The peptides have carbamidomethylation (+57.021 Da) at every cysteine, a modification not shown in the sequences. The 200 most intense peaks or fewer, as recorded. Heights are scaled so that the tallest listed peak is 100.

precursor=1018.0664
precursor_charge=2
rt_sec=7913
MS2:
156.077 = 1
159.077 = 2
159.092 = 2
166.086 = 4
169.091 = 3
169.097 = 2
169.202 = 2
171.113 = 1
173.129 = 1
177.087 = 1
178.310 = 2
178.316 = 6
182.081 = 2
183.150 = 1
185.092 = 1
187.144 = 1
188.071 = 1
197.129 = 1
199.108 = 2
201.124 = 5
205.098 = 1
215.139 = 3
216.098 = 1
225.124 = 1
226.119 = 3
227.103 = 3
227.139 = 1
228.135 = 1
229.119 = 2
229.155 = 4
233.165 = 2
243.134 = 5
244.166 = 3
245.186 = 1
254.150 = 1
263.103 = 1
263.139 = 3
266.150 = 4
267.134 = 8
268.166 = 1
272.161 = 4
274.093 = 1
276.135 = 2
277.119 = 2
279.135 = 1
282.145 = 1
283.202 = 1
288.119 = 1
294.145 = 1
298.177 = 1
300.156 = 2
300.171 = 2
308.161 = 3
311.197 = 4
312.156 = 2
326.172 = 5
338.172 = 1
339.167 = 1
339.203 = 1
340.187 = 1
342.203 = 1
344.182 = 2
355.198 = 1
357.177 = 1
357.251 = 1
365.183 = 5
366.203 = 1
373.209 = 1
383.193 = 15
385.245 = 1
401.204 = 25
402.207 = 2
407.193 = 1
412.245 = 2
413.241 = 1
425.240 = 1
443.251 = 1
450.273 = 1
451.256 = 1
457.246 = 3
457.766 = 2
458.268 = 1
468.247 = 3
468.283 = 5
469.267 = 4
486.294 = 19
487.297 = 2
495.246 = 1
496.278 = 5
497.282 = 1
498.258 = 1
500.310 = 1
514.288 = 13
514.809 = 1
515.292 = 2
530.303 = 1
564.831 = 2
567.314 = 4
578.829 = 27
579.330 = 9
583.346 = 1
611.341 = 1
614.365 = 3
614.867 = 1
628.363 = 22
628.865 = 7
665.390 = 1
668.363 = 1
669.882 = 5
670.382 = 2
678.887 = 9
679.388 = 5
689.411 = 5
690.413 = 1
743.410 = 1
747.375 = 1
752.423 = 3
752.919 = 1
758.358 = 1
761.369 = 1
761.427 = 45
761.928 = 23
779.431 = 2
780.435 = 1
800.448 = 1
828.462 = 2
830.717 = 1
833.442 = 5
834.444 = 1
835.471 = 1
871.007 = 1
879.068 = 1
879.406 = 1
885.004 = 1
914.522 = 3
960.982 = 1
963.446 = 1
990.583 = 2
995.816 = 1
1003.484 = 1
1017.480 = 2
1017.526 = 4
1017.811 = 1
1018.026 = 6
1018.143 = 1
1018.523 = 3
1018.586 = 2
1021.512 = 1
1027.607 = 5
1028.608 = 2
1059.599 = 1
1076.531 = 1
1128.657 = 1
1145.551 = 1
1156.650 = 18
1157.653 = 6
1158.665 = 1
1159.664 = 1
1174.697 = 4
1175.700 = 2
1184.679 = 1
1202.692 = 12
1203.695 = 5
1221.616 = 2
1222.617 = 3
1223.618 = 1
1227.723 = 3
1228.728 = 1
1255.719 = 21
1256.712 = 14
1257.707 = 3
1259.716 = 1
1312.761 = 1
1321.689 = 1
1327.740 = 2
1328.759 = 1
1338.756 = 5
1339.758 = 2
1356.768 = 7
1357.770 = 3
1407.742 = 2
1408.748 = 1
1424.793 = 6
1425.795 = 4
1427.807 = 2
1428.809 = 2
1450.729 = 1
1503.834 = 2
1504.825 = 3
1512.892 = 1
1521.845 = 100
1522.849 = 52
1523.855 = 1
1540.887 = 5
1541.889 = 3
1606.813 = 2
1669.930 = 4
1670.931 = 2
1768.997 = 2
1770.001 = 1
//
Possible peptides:
1. ELTGIPPAPR(me)GVPQIEVTF: fairly high, 85%
PTMs: methylation on R10 | Chemical formula: C94H151N23O27 | Bond coverage: 13 of 18 | Protein: Heat shock cognate 71 kDa protein (HSPA8, P11142) | Protein's organism: Homo sapiens | Residues the ladder does not order: E1-L2, P9-V12, P13-Q14
Explained peaks:
159.077,internal TG
166.086,y1
169.097,internal PA
171.113,internal GI
173.129,internal VT-CO
197.129,internal VP
201.124,internal VT
215.139,a2
225.124,b2-H2O
226.119,internal PQ
229.119,internal EV
243.134,b2
254.150,internal GVP
266.150,internal PPA
267.134,y2
268.166,internal GIP
272.161,internal LTG
326.172,b3-H2O
339.203,internal PQI
342.203,internal IEV
344.182,b3
366.203,y3
373.209,a4
383.193,b4-H2O
385.245,internal LTGI
401.204,b4
402.207,b4 M+1
443.251,internal IEVT
468.247,internal PQIE
486.294,a5
487.297,a5 M+1
495.246,y4
496.278,b5-H2O
497.282,b5-H2O M+1
514.288,b5
515.292,b5 M+1
567.314,internal PQIEV
583.346,a6
611.341,b6
668.363,internal PQIEVT
752.423,y14-H2O++
752.919,y14-H2O++ M+1
761.427,y14++
761.928,y14++ M+1
779.431,b8
780.435,b8 M+1
833.442,y7
834.444,y7 M+1
835.471,b16++
885.004,b17++
1174.697,a12
1175.700,a12 M+1
1184.679,b12-H2O
1202.692,b12
1203.695,b12 M+1
1327.740,y12
1424.793,y13
1425.795,y13 M+1
1427.807,b14
1428.809,b14 M+1
1503.834,y14-H2O
1504.825,y14-NH3
1512.892,a15
1521.845,y14
1522.849,y14 M+1
1523.855,y14 M+2
1540.887,b15
1541.889,b15 M+1
1669.930,b16
1670.931,b16 M+1
1768.997,b17
1770.001,b17 M+1

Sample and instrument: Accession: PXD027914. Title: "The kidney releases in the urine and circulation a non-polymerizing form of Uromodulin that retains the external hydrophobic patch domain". Source species: Homo sapiens. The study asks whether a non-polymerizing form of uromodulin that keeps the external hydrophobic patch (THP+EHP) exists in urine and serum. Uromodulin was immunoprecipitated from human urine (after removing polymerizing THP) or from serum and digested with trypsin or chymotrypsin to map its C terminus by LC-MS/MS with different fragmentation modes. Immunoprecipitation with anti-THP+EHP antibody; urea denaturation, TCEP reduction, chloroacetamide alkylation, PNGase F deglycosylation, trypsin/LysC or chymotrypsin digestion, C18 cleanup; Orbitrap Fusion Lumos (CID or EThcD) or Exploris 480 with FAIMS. Protein digestion was performed with chymotrypsin. Precursors were fragmented using HCD.